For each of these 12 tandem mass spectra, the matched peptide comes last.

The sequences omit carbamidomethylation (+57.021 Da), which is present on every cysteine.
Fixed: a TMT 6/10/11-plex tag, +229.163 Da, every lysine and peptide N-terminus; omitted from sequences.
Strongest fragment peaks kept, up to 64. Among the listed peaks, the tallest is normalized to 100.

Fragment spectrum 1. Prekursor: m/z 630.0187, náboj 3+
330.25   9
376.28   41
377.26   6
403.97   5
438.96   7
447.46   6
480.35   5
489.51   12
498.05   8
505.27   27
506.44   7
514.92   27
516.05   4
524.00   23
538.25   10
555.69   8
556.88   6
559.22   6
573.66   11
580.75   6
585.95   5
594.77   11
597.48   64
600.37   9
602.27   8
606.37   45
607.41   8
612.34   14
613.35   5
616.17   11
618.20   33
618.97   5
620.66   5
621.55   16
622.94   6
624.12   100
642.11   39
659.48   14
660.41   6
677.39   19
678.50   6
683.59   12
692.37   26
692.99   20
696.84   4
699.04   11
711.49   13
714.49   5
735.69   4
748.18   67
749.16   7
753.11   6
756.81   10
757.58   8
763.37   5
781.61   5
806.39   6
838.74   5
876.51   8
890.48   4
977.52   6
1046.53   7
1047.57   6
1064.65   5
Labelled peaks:
mz,ion
624.12,parent-H2O+++
748.18,b11-H2O++
597.48,b8-H2O++
606.37,y3
376.28,y1
642.11,b9++
505.27,y2
692.37,b10++
524.00,b7-H2O++
677.39,y4
659.48,y4-H2O
683.59,b10-H2O++
489.51,b6++
756.81,b11++
600.37,b3
876.51,b5
607.41,y3 M+1
1046.53,b7-H2O
506.44,y2 M+1
806.39,y5-H2O
377.26,y1 M+1
678.50,y4 M+1
977.52,b6
1064.65,b7
763.37,b4
Ranking:
- LQEYITSFATEK, probability 0.99
Calculated monoisotopic mass: 1887.0395 Da
Matched intensity: 63%
Bond coverage: 9 of 11

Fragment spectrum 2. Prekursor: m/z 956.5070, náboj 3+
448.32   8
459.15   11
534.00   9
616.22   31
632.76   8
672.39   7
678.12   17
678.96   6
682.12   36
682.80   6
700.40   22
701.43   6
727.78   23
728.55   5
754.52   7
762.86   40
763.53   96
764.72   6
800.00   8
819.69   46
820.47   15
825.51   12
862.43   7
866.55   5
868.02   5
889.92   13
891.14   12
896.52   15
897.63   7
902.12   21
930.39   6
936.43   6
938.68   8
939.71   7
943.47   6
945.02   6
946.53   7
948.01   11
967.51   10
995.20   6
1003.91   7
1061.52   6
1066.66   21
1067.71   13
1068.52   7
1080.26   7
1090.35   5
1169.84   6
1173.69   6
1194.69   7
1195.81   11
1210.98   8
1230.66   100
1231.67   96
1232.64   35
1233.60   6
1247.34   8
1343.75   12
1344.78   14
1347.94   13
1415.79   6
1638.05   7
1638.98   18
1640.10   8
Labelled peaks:
mz,ion
1230.66,y9
1231.67,y9 M+1
819.69,b14++
762.86,b13++
616.22,y9++
727.78,b12++
700.40,b5
1066.66,b9
678.12,b11++
896.52,b7
1067.71,b9 M+1
1343.75,y10
967.51,b8
534.00,b9++
448.32,y3
1210.98,b20++
1194.69,b10
897.63,b7 M+1
1638.05,b14
1169.84,y20++
930.39,y7-NH3
701.43,b5 M+1
868.02,b15++
Ranking:
- NSVGLPVAVQCVALPWQEELCLR, probability 0.90
Calculated monoisotopic mass: 2866.5036 Da
Matched intensity: 51%
Bond coverage: 12 of 22

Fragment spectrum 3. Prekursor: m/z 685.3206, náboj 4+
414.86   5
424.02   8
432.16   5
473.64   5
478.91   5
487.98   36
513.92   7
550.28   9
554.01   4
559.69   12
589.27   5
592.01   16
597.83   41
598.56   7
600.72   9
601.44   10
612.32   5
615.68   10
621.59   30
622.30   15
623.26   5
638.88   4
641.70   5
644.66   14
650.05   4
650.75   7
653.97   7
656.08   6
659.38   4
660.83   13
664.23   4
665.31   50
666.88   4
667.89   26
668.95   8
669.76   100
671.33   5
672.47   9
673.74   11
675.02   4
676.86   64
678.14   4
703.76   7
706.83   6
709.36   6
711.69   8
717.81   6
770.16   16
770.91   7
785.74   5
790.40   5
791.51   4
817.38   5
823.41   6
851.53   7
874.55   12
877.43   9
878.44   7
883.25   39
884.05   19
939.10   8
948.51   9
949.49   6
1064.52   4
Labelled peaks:
mz,ion
597.83,b14+++
883.25,y16++
487.98,b7++
621.59,b15+++
770.16,b12++ or y14++
622.30,b4
948.51,y9
877.43,y8
600.72,y11++ or b9++
709.36,b5
949.49,y9 M+1
623.26,b4 M+1
790.40,y7
Ranking:
- GTPHSHQPQHSDHDASNSGM[Oxidation]LPR, probability 0.99
Calculated monoisotopic mass: 2737.2578 Da
Matched intensity: 28%
Bond coverage: 6 of 22

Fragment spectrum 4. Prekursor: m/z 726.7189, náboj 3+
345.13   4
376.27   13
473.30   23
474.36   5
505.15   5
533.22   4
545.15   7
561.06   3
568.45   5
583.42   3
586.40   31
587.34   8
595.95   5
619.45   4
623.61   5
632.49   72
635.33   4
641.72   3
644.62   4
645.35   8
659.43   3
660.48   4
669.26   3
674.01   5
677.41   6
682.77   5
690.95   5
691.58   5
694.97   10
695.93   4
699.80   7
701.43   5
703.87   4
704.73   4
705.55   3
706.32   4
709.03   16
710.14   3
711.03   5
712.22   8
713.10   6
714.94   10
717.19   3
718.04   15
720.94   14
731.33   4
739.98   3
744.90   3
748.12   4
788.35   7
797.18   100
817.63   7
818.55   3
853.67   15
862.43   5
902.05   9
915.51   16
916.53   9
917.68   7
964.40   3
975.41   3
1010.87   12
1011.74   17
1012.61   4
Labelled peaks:
mz,ion
797.18,b12++
632.49,b9++
586.40,y3
473.30,y2
915.51,y6
853.67,b13++
720.94,parent-H2O+++
376.27,y1
916.53,y6 M+1
902.05,b14++
587.34,y3 M+1
545.15,b3
701.43,y4
474.36,y2 M+1
682.77,b10++
731.33,b5
345.13,b1
Ranking:
- DAEADRNFDTLDLPK, probability 0.99
Calculated monoisotopic mass: 2177.1370 Da
Matched intensity: 56%
Bond coverage: 9 of 14

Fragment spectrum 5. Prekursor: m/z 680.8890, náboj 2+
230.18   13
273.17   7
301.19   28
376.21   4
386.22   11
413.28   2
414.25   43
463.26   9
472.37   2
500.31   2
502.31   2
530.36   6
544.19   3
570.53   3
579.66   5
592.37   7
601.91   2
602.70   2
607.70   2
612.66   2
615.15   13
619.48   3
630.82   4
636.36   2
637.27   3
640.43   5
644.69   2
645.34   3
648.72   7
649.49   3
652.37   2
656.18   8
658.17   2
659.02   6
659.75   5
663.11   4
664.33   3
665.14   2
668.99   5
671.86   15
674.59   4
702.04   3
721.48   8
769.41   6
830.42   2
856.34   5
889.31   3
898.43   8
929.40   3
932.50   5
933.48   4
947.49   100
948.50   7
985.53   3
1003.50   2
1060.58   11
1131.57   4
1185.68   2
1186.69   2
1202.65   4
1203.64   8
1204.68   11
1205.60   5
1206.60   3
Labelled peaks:
mz,ion
947.49,y6
414.25,b2
301.19,b1
671.86,parent-H2O++
386.22,a2
1060.58,y7
463.26,y2
721.48,y4
898.43,b6
948.50,y6 M+1
592.37,y3
273.17,a1
769.41,b5
640.43,b4
376.21,y1
929.40,y6-H2O
985.53,b7
Ranking:
- AIPEEESK, probability 0.99
Calculated monoisotopic mass: 1359.7651 Da
Matched intensity: 59%
Bond coverage: 6 of 7

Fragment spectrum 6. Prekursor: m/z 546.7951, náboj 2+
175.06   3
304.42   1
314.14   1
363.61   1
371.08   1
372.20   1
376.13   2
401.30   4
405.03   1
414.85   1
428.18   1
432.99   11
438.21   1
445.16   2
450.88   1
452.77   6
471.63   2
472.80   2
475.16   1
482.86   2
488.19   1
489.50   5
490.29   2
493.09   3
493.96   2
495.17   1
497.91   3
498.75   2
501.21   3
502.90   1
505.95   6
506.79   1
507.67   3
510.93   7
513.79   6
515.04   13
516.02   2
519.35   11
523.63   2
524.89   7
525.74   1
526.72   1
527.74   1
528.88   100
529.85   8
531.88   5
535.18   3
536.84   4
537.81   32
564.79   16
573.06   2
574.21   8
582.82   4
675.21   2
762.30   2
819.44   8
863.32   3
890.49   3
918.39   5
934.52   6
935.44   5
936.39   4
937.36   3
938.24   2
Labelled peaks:
mz,ion
537.81,parent-H2O++
519.35,y5
819.44,b6
574.21,b3
918.39,b7
890.49,a7
501.21,y5-H2O
175.06,y1
762.30,b5
675.21,b4
445.16,b2
Ranking:
- SQETSGVR, probability 0.99
Calculated monoisotopic mass: 1091.5774 Da
Matched intensity: 22%
Bond coverage: 6 of 7

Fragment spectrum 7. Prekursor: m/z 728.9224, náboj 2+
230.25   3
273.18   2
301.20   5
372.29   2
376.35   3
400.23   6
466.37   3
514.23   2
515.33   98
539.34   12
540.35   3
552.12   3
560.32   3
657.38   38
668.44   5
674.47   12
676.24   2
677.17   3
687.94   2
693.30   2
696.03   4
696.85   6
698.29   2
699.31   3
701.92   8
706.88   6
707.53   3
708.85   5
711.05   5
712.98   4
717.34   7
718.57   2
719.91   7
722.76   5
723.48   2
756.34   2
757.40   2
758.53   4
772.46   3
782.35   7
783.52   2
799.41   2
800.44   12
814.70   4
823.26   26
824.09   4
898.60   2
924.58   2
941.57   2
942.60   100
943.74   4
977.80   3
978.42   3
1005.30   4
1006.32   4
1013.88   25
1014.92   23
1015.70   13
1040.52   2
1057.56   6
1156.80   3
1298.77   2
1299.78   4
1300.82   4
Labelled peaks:
mz,ion
942.60,y7
515.33,b3
657.38,y4
800.44,b6
719.91,parent-H2O++
782.35,b6-H2O
1057.56,y8
400.23,b2
301.20,b1
758.53,y5
943.74,y7 M+1
560.32,y3
376.35,y1
699.31,b5
772.46,a6
924.58,y7-H2O
783.52,b6-H2O M+1
372.29,a2
273.18,a1
1040.52,y8-NH3
Ranking:
- AVDPSTPPSK, probability 0.99
Calculated monoisotopic mass: 1455.8339 Da
Matched intensity: 56%
Bond coverage: 7 of 9

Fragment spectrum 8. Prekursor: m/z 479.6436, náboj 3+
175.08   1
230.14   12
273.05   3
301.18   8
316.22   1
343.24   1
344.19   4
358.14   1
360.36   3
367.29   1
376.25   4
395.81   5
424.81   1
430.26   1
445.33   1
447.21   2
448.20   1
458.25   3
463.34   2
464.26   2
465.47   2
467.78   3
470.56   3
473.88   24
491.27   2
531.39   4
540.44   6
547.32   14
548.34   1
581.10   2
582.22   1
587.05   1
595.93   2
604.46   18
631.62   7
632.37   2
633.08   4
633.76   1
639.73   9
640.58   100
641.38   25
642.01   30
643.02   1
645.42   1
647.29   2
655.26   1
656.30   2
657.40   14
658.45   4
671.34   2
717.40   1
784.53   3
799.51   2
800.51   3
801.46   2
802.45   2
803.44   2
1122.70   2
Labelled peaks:
mz,ion
547.32,y6++
395.81,y3++
376.25,y1
344.19,b1
Ranking:
- NFGVGKK, probability 0.90
Calculated monoisotopic mass: 1435.9120 Da
Matched intensity: 7%
Bond coverage: 3 of 6

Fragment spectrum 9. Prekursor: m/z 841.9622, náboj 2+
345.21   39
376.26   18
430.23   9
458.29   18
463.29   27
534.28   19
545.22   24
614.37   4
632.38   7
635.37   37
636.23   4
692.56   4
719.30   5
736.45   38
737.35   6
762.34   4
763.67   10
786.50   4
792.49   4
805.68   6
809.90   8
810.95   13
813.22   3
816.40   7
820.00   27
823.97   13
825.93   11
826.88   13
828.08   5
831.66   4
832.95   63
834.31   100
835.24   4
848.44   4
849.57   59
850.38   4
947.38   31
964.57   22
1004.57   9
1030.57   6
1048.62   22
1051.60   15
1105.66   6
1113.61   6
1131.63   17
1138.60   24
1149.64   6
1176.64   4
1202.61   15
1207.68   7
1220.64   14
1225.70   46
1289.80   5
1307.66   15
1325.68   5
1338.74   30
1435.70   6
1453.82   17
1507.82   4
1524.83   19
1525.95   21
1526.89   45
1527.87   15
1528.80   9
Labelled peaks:
mz,ion
834.31,b6
832.95,parent-H2O++
849.57,y6
1225.70,y10
345.21,b1
736.45,y5
635.37,y4
947.38,b7
1338.74,y11
463.29,y2
1138.60,y9
545.22,b3
964.57,y7
1048.62,b8
534.28,y3
376.26,y1
458.29,b2
1131.63,b9-H2O
1051.60,y8
1202.61,b10-H2O
1307.66,b11
1220.64,b10
430.23,a2
816.40,b6-H2O
1207.68,y10-H2O
632.38,b4
1030.57,b8-H2O
1149.64,b9
737.35,y5 M+1
719.30,b5
831.66,y6-H2O
850.38,y6 M+1
835.24,b6 M+1
614.37,b4-H2O
636.23,y4 M+1
Ranking:
- DLSSSDLTTASK, probability 0.99
Calculated monoisotopic mass: 1681.9140 Da
Matched intensity: 72%
Bond coverage: 11 of 11

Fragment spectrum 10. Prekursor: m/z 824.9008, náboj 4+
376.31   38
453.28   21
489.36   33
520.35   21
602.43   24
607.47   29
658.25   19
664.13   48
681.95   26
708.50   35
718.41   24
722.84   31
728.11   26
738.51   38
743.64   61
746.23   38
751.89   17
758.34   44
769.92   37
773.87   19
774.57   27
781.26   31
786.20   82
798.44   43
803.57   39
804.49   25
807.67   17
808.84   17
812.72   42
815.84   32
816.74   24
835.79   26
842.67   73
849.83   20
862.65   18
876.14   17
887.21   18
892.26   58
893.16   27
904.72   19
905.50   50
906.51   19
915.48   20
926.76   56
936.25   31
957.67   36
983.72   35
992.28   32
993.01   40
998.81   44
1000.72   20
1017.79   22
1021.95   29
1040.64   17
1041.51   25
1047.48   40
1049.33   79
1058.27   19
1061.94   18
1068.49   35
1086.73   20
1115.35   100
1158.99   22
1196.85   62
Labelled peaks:
mz,ion
1115.35,y17++
842.67,y12++
1196.85,y18++
892.26,y13++
926.76,b21+++
905.50,b7
998.81,b23+++
758.34,b6
798.44,y18+++ or b13-H2O++
957.67,y14++
1068.49,b8
1021.95,y15++
681.95,y15+++ or y9++
520.35,y4
1086.73,y16++
906.51,b7 M+1
876.14,b14++
807.67,b13++
Ranking:
- EGGGNNFYGEEMVHALEQLKDSEER, probability 0.99
Calculated monoisotopic mass: 3295.5821 Da
Matched intensity: 35%
Bond coverage: 11 of 24

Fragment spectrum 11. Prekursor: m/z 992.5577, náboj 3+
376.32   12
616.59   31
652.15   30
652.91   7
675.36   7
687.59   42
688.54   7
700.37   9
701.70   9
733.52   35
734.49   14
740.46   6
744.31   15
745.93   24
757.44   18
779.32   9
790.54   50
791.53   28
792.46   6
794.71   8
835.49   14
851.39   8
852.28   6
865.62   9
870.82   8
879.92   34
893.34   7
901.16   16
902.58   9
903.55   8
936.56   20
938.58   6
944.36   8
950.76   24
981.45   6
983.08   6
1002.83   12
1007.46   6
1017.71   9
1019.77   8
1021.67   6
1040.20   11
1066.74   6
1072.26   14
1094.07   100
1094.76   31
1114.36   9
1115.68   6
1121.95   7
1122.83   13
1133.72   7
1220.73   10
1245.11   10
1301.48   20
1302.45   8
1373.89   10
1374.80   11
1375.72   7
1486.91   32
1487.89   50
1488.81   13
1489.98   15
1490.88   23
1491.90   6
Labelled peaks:
mz,ion
1094.07,b17++
790.54,y5
687.59,b10++
733.52,b4 or y4
1486.91,b11
616.59,b8++
652.15,b9++
791.53,y5 M+1
745.93,y11++
1489.98,y11
744.31,b11++
376.32,y1
1374.80,y10-H2O
1373.89,b10
1017.71,y7
1375.72,y10-H2O M+1
Ranking:
- QDIFQEQLAAIPEFVNLGPLFK, probability 0.90
Calculated monoisotopic mass: 2974.6574 Da
Matched intensity: 44%
Bond coverage: 7 of 21

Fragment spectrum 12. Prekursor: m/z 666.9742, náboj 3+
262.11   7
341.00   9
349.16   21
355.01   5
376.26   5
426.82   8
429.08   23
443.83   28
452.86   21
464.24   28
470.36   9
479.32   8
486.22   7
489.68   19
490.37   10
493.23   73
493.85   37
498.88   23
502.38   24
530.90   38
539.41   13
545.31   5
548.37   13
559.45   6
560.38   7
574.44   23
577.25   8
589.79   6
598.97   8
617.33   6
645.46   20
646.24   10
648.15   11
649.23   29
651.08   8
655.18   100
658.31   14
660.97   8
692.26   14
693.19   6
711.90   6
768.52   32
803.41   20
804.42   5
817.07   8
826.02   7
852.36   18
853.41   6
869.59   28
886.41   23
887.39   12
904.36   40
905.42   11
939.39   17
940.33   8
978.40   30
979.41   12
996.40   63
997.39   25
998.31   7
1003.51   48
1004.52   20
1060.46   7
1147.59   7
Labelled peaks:
mz,ion
996.40,y9
1003.51,b7
904.36,b6
530.90,b8++
768.52,b12++
464.24,y4
869.59,b14++
997.39,y9 M+1
502.38,b7++
498.88,y9++
886.41,b6-H2O
574.44,b9++
452.86,b6++
349.16,y3
803.41,b5
1004.52,b7 M+1
645.46,b10-H2O++
489.68,y9-H2O++
852.36,y7
939.39,y8
692.26,y6
548.37,y10++
539.41,y10-H2O++
887.39,b6-H2O M+1
905.42,b6 M+1
470.36,y8++
817.07,b13-H2O++
426.82,y7++
660.97,parent-H2O+++
940.33,y8 M+1
577.25,y5
598.97,y11++
1147.59,b9
1060.46,b8
262.11,y2
711.90,b11++
693.19,y6 M+1
853.41,y7 M+1
589.79,y11-H2O++
804.42,b5 M+1
545.31,b3
Ranking:
- TVDEETVGSCDLDSSR, probability 0.99
Calculated monoisotopic mass: 1997.9051 Da
Matched intensity: 62%
Bond coverage: 11 of 15

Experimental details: The material is from Rattus norvegicus. Rats were fed a choline-deficient L-amino acid-defined (CDAA) diet with cholesterol to induce NASH or a choline-supplemented (CSAA) control diet, and liver and plasma were profiled by TMT proteomics at 12 weeks to find fibrosis-predictive plasma biomarkers. Healthy and diseased animals were distributed equally across TMT plexes, and the results were integrated with liver RNA-Seq and histology. Experimental condition: strain: Han Wistar (RjHan:WI); time: 12 weeks on diet; diet: CDAA and CSAA animals mixed in one TMT plex. The peptides come from proteins digested with trypsin. Spectra were recorded on Orbitrap Fusion Lumos using CID fragmentation. Low-resolution MS/MS; allow 0.5 m/z on fragment masses.